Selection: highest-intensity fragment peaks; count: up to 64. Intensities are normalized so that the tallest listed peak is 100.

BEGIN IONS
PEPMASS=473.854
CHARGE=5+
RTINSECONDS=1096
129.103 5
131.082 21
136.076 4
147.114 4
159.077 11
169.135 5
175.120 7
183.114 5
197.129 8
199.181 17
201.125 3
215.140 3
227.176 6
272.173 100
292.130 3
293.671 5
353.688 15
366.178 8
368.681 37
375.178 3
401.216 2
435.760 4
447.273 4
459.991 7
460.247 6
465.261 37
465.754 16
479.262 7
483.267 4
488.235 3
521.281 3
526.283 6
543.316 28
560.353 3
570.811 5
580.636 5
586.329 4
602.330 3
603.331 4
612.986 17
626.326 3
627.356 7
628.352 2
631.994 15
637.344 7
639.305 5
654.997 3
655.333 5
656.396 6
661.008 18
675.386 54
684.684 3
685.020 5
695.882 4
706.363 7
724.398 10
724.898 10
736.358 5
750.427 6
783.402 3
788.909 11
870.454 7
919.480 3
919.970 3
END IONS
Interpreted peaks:
ion	m/z
y2	272.173
int. SA-CO	131.082
y18+++	661.008
b18+++	612.986
a2	199.181
y17+++	631.994
y14++	788.909
int. SA	159.077
y13++ 13C	724.898
y13++	724.398
y1	175.120
y15++	870.454
y11++	627.356
b2	227.176
y14+++	526.283
y10++	570.811
y19+++ 13C	685.020
y15+++	580.636
int. LS-H2O	183.114
y5++	293.671
y5	586.329
y13+++	483.267
imm(Y)	136.076
y12++	695.882
y9++	521.281
int. LS	201.125
y19+++	684.684
y3	401.216
ID: ILSASGPYEGHLVRPSDGKEPR
Confidence in the match: very strong
Modifications: none
Formula: C103H165N31O33
Share of listed intensity explained: 49%
Source protein: 4Fe-4S dicluster domain-containing protein (SAMN02745219_03545, A0A1M6MWH4)
Protein positions: 223-244
Neutral mass: 2364.234 Da
Residues the ladder does not order: G6-P7, R14-D17

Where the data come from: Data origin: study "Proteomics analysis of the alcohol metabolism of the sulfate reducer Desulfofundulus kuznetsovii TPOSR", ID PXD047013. The material is from Desulfofundulus sp. TPOSR. The sample: strain: TPOSR (DSM 110707); genome: GCF_011393055.1; material: cells; treatment: lactate (20 mM) as electron donor; time: mid-exponential phase. Cleaved with trypsin. Measured on Orbitrap Exploris 480 (HCD).